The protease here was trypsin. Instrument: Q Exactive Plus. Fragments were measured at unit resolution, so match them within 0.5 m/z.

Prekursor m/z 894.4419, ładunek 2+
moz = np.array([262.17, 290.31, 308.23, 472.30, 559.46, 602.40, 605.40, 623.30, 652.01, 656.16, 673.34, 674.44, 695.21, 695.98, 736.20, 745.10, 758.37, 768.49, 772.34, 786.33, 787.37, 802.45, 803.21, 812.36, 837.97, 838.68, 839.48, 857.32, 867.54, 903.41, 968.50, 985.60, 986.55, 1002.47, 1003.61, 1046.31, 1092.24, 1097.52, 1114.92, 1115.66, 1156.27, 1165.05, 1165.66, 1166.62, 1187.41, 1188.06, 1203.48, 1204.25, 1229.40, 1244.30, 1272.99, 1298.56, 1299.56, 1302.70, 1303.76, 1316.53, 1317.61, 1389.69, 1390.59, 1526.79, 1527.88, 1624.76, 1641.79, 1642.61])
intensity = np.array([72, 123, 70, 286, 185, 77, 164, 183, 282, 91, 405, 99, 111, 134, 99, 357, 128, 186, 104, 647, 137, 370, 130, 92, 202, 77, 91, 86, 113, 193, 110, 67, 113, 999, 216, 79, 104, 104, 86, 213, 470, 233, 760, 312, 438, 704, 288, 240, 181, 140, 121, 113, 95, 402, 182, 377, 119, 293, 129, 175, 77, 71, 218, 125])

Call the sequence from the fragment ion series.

For the precursor at m/z 894.4419 in charge state 2+, the neutral mass is 1786.869 Da.

y series read C-terminus first; origin at water plus a proton (19.018):
y2 262.17: +243.15 = a gap that could be D + K/Q, or E + N, or G + W, or R + S
y4 472.30: +210.13 = a gap that could be L/I + P
y5 559.46: +87.16 = S
y6 673.34: +113.88 = N
y7 802.45: +129.11 = E
y8 903.41: +100.96 = T
y9 1002.47: +99.06 = V
y10 1165.66: +163.19 = Y
y11 1302.70: +137.04 = H
y12 1389.69: +86.99 = S
Final y -> MH+: 398.19 = an unassigned stretch

Start at 1.007 (a proton) and follow the b series from the N-terminus:
b? 623.30: +622.29 = an unassigned stretch
b? 786.33: +163.03 = Y
b? 986.55: +200.22 = a gap that could be A + E, or L/I + S, or T + V
b? 1115.66: +129.11 = E
b? 1229.40: +113.74 = N
b? 1316.53: +87.13 = S
b? 1526.79: +210.26 = a gap that could be L/I + P
b? 1641.79: +115.00 = D
From the last b ion up to MH+ less water: 128.08 = K/Q

Partial sequence: <gap 398.19>SHYVTENS<gap 210.26>D(K/Q).

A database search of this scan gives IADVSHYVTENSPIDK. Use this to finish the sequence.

IADV accounts for the 398.19 gap (calc. 398.217).
PI accounts for the 210.26 gap (calc. 210.137).
Peptide mass: 1786.874 Da (calculated).

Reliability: high
Peak annotations: 262.17 = y2+, 472.30 = y4+, 559.46 = y5+, 605.40 = b6-H2O+, 623.30 = b6+, 652.01 = y11++, 673.34 = y6+, 674.44 = y6+ M+1, 745.10 = y13++, 758.37 = a7+, 768.49 = b7-H2O+, 786.33 = b7+, 787.37 = b7+ M+1, 802.45 = y7+, 837.97 = y15++, 867.54 = b8-H2O+, 903.41 = y8+, 968.50 = b9-H2O+, 985.60 = y9-NH3+, 986.55 = b9+, 1002.47 = y9+, 1003.61 = y9+ M+1, 1097.52 = b10-H2O+, 1115.66 = b10+, 1165.66 = y10+, 1166.62 = y10+ M+1, 1229.40 = b11+, 1298.56 = b12-H2O+, 1302.70 = y11+, 1303.76 = y11+ M+1, 1316.53 = b12+, 1317.61 = b12+ M+1, 1389.69 = y12+, 1390.59 = y12+ M+1, 1526.79 = b14+, 1527.88 = b14+ M+1, 1624.76 = b15-NH3+, 1641.79 = b15+, 1642.61 = b15+ M+1